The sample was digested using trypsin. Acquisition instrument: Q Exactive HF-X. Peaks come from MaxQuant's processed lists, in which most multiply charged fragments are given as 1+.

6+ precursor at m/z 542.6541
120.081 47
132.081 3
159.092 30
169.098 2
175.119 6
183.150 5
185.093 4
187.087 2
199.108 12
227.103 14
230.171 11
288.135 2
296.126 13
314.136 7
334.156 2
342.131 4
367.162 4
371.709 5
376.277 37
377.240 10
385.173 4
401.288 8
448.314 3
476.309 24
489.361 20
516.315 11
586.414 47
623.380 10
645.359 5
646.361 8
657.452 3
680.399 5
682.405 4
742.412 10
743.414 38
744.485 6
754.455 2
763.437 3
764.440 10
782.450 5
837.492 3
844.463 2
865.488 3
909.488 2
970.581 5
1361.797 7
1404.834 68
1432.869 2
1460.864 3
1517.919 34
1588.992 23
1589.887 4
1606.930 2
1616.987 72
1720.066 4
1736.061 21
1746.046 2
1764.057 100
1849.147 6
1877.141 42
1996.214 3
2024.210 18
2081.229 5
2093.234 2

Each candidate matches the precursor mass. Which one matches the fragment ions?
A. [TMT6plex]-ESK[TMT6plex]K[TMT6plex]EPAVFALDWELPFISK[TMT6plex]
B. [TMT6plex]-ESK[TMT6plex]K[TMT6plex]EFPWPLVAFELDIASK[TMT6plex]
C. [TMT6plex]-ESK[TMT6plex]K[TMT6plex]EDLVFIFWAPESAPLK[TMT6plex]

Answer: C, [TMT6plex]-ESK[TMT6plex]K[TMT6plex]EDLVFIFWAPESAPLK[TMT6plex]. Matches among the b and y ions: 1 for A, 1 for B and 13 for C.

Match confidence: 99%
Fragment annotation: 120.081 [Imm-F] | 159.092 [Imm-W] | 169.098 [AP internal] | 199.108 [PE-CO internal] | 227.103 [PE internal] | 230.171 [tag ion] | 296.126 [PES-H2O internal] | 314.136 [PES internal] | 334.156 [FW internal] | 376.277 [y1] | 385.173 [APES internal] | 489.361 [y2] | 586.414 [y3] | 657.452 [y4] | 744.485 [y5] | 865.488 [b16 3+] | 970.581 [y7] | 1404.834 [b6] | 1517.919 [b7] | 1588.992 [a8] | 1616.987 [b8] | 1736.061 [a9] | 1746.046 [b9-H2O] | 1764.057 [b9] | 1849.147 [a10] | 1877.141 [b10] | 1996.214 [a11] | 2024.210 [b11]